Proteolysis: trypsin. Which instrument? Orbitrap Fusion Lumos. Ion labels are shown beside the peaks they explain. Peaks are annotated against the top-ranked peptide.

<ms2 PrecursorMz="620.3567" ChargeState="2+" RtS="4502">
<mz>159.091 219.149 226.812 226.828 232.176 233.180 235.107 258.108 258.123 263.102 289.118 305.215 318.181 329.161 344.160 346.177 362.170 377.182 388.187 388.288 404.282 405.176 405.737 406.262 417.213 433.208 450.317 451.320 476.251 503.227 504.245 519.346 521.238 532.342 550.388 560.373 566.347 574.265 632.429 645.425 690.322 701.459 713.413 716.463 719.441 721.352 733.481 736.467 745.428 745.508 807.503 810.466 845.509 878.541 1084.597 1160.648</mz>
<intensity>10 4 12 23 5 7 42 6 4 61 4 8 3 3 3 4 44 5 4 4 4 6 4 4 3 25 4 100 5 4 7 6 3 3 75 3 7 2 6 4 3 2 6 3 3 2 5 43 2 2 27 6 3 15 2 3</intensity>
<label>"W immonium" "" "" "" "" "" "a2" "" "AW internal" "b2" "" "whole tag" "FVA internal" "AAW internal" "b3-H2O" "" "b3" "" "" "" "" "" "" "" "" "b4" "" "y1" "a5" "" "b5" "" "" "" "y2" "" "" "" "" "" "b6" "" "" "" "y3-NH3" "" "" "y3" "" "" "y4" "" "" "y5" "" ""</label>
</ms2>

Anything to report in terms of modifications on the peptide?
Yes, it is modified: a TMTpro tag on K8.

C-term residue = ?
Lysine (K).

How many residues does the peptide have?
8 residues.

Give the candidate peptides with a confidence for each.
DFVAAWVK(+304.21) [0.99]

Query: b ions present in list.
b2, b3, b4, b5 and b6.

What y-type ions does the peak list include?
y1, y2, y3, y4 and y5.